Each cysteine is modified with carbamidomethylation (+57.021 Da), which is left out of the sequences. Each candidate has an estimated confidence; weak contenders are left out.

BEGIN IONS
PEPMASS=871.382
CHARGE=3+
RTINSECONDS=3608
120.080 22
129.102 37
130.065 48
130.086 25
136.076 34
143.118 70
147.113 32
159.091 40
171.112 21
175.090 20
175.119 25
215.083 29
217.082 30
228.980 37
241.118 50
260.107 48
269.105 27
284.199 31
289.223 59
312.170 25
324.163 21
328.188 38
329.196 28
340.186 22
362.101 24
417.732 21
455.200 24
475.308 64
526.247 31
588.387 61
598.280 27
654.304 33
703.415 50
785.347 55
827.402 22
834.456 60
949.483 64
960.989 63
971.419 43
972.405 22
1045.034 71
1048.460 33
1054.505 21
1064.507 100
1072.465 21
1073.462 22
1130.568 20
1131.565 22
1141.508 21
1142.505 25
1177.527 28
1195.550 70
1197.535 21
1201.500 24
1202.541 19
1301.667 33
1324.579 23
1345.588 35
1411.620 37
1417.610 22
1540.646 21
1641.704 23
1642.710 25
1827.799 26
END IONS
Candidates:
#1 GAMASVHMWTETDMDDMDIWK[Methyl]K: highly likely, 90%
Mods: methylation on K21; Elemental formula: C112H170N28O36S4; Share of listed intensity explained: 58%; Residues the ladder does not order: G1-M3, S5-V6, T12-D13
Labelled peaks: y1-H2O 129.102, y1-NH3 130.086, y1 147.113, imm(W) 159.091, internal TD 217.082, b3 260.107, internal HM 269.105, y2 289.223, internal WK[Methyl] 329.196, internal DMD 362.101, y6++ 417.732, y3 475.308, y4 588.387, y9++ 598.280, b7 654.304, y5 703.415, b8 785.347, y6 834.456, y7 949.483, b9 971.419, y16++ 1048.460, y8 1064.507, b10 1072.465, b10 13C 1073.462, y18++ 1141.508, y9-H2O 1177.527, y9 1195.550, b11 1201.500, y11 1411.620, b13 1417.610, y12 1540.646, y13 1641.704, y13 13C 1642.710, y14 1827.799

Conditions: Recorded for this sample: organism: Metallosphaera javensis; material: whole cells; treatment: none (host monoculture). Proteins were cut into peptides with trypsin. Recorded with HCD fragmentation (instrument: Orbitrap Exploris 480).